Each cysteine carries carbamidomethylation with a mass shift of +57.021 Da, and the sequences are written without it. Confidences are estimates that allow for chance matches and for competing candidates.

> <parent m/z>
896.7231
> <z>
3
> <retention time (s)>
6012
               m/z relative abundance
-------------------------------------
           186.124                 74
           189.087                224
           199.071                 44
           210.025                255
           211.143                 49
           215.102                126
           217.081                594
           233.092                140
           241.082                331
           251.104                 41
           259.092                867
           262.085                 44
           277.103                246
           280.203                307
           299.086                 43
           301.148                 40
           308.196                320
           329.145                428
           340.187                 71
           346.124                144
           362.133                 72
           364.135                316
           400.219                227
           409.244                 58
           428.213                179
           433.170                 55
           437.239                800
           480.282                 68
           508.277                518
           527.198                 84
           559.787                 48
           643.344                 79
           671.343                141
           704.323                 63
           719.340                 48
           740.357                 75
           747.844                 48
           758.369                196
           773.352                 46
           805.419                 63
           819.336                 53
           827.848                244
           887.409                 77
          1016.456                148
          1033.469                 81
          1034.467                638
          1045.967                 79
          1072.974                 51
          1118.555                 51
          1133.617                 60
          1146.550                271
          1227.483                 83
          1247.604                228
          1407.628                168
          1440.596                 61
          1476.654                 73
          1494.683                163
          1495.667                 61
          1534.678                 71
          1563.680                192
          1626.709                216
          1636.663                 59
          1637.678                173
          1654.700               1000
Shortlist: {"VDNVYGDRNLTCSCPPIEAYSEE": "99%"}
Modifications: only the fixed ones
Chemical formula: C112H170N30O43S2
Monoisotopic mass: 2687.1479 Da
Precursor mass error: -0.2 ppm
Intensity explained: 76%
Bond coverage: 13 of 22
Protein: Glycine dehydrogenase (decarboxylating) 1 (gcvP1, Q9I137)
Organism: Pseudomonas aeruginosa
Marked peaks:
* 277.10 = y2
* 364.14 = y3
* 527.20 = y4
* 1034.47 = y9
* 215.10 = b2
* 329.15 = b3
* 428.21 = b4
* 1033.47 = b9
* 1146.55 = b10
* 1247.60 = b11
* 1407.63 = b12
* 704.32 = b12^2
* 747.84 = b13^2
* 1654.70 = b14
* 827.85 = b14^2
* 1045.97 = b18^2
* 259.09 = y2-18
* 346.12 = y3-18
* 1476.65 = b13-18
* 1637.68 = b14-17
* 819.34 = b14-17^2
* 1072.97 = b19-17^2
* 301.15 = a3
* 400.22 = a4
* 1118.56 = a10
* 1626.71 = a14
* 189.09 = internal-SE-28
* 199.07 = internal-SE-18
* 211.14 = internal-PI
* 217.08 = internal-SE
* 233.09 = internal-YS-18
* 251.10 = internal-YS
* 262.09 = internal-TC
* 308.20 = internal-PPI
* 340.19 = internal-PIE
* 437.24 = internal-PPIE
* 508.28 = internal-PPIEA
* 671.34 = internal-PPIEAY

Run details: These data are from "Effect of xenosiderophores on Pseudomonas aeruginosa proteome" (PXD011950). Organism(s): Pseudomonas aeruginosa PAO1. The sample: strain: PAO1; material: cell lysate; medium: iron-starvation medium. Proteins were subjected to digestion with trypsin. Instrument = Q Exactive.